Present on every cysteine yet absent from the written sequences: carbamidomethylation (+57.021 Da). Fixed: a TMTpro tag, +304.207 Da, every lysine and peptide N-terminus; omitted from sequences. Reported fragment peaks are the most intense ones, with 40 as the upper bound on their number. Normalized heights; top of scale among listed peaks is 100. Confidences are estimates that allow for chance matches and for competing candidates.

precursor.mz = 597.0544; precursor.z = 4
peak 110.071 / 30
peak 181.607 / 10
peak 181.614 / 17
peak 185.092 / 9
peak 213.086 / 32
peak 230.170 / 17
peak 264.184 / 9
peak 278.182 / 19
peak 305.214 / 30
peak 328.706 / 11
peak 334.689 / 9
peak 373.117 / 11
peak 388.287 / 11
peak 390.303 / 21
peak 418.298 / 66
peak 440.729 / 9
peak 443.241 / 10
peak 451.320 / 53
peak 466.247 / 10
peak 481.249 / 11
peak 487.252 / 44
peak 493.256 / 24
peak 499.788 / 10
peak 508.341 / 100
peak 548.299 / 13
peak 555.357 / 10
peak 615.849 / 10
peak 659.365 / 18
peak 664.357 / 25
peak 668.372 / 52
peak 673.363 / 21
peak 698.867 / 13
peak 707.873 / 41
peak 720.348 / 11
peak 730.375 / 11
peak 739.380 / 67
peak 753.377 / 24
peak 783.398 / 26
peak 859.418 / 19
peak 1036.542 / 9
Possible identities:
1. IHTGERPYSCPDCGK 99%
Modifications: only the fixed ones
Elemental formula: C89[13C]14H163N25[15N]4O31S2
Theoretical neutral mass: 2384.1862 Da
Precursor mass error: +0.9 ppm
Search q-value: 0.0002
Protein: Zinc finger protein 574 (ZNF574, Q6ZN55)
Organism: Homo sapiens
Order not fixed by the main ion series: G4-R6, P7-S9
Identified fragments:
peak 110.071 / 30 immonium H
peak 181.607 / 10 ?
peak 181.614 / 17 ?
peak 185.092 / 9 internal-PD-CO
peak 213.086 / 32 internal-PD
peak 230.170 / 17 ?
peak 264.184 / 9 ?
peak 278.182 / 19 b(2) 2+
peak 305.214 / 30 tag ion
peak 328.706 / 11 b(3) 2+
peak 334.689 / 9 y(3) 2+
peak 373.117 / 11 internal-CPD
peak 388.287 / 11 ?
peak 390.303 / 21 a(1)
peak 418.298 / 66 b(1)
peak 440.729 / 9 y(5) 2+
peak 443.241 / 10 ?
peak 451.320 / 53 y(1)
peak 466.247 / 10 ?
peak 481.249 / 11 ?
peak 487.252 / 44 ?
peak 493.256 / 24 ?
peak 499.788 / 10 b(6) 2+
peak 508.341 / 100 y(2)
peak 548.299 / 13 ?
peak 555.357 / 10 b(2)
peak 615.849 / 10 ?
peak 659.365 / 18 ?
peak 664.357 / 25 b(9)-H2O 2+
peak 668.372 / 52 y(3)
peak 673.363 / 21 b(9) 2+
peak 698.867 / 13 ?
peak 707.873 / 41 ?
peak 720.348 / 11 ?
peak 730.375 / 11 ?
peak 739.380 / 67 ?
peak 753.377 / 24 b(10) 2+
peak 783.398 / 26 y(4)
peak 859.418 / 19 b(12) 2+
peak 1036.542 / 9 ?

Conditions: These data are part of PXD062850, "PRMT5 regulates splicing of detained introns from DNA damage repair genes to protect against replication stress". The sample material stems from Homo sapiens. The study asks why Merkel cell carcinoma cells are sensitive to PRMT5 inhibition. Cells were treated with a PRMT5 inhibitor for 4, 8 or 12 days and profiled by multiplexed TMT proteomics, alongside CRISPR screening and transcriptome analysis of detained intron splicing. Experimental condition: material: Merkel cell carcinoma cells. Proteins were proteolysed with trypsin. Spectra from Orbitrap Eclipse, fragmentation method HCD.